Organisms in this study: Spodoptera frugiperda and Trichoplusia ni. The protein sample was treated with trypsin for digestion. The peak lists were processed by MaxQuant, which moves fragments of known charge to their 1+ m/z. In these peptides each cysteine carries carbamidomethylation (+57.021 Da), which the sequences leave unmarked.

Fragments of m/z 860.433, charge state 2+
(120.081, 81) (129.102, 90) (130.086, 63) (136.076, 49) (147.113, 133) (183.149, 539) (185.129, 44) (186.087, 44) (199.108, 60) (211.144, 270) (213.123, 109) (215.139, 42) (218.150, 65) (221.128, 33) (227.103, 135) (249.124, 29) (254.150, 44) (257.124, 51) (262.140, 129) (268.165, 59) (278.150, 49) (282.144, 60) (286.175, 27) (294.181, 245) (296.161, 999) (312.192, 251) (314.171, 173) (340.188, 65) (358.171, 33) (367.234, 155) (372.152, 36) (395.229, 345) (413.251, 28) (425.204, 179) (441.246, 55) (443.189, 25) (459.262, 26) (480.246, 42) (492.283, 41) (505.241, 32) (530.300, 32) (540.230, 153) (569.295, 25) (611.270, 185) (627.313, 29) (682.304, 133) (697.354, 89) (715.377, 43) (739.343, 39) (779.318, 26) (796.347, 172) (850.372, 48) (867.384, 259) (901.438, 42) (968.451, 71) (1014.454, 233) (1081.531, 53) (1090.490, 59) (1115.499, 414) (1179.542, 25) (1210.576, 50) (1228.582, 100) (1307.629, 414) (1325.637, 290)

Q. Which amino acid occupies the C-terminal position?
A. Lysine, K.

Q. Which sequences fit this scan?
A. (-17.03)-QGLLPLTFANAADYDK
Probability correct: 99%
Next best: none

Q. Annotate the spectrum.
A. {"120.081": "imm. F", "129.102": "y1-H2O", "130.086": "y1-NH3", "136.076": "imm. Y", "147.113": "y1", "183.149": "internal LP-CO", "186.087": "internal AN", "211.144": "internal LP", "215.139": "internal LT", "221.128": "internal TF-CO", "249.124": "internal TF", "254.150": "a3", "257.124": "internal ANA", "262.140": "y2", "282.144": "b3", "294.181": "internal PLT-H2O", "312.192": "internal PLT", "367.234": "a4", "372.152": "internal NAAD", "395.229": "b4", "425.204": "y3", "459.262": "internal PLTF", "492.283": "b5", "530.300": "internal PLTFA", "540.230": "y4", "611.270": "y5", "682.304": "y6", "779.318": "y7-NH3", "796.347": "y7", "867.384": "y8", "1014.454": "y9", "1115.499": "y10", "1210.576": "y11-H2O", "1228.582": "y11", "1307.629": "y12-H2O", "1325.637": "y12"}